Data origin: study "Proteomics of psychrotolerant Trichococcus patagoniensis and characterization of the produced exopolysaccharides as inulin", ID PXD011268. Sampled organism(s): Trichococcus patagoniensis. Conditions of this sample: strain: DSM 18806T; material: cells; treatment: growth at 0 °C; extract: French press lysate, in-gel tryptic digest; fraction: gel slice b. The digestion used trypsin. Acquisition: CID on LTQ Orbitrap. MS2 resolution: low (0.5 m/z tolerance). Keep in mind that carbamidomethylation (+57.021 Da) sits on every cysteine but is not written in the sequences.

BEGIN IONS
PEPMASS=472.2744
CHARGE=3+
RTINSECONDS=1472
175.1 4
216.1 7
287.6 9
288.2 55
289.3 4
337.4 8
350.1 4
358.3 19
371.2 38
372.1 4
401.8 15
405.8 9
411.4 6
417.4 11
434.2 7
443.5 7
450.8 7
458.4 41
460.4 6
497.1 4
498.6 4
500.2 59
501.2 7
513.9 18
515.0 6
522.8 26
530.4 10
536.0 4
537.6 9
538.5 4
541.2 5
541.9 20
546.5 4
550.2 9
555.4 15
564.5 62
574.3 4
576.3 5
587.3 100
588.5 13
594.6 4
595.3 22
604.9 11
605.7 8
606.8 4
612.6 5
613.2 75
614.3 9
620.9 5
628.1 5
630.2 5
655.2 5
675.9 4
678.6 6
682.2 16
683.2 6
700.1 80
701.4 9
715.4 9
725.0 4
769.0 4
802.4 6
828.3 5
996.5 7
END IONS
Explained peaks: {"175.1": "y1", "288.2": "y2", "417.4": "y3", "530.4": "y4", "587.3": "y5", "715.4": "y6", "358.3": "y6++", "802.4": "y7", "401.8": "y7++", "458.4": "y8++", "522.8": "y9++", "371.2": "b3", "500.2": "b4", "613.2": "b5", "700.1": "b6", "828.3": "b7", "443.5": "b8++", "564.5": "b10++", "513.9": "y9-H2O++", "595.3": "b5-H2O", "405.8": "b7-H2O++", "555.4": "b10-H2O++", "372.1": "b3 isotope", "501.2": "b4 isotope", "614.3": "b5 isotope"}
Proposed peptides:
1. RVDELSKGLELR (very strong, 99%)
Modified residues: none | Calculated mass: 1413.7940 Da | Error: +5.2 ppm | Matched intensity: 73% | Cleavages seen: 9 of 11 | Protein: DEAD-box ATP-dependent RNA helicase CshA (cshA, A0A2T5IF61) | Taxon: Trichococcus patagoniensis | Residues whose order the peaks leave open: R1-D3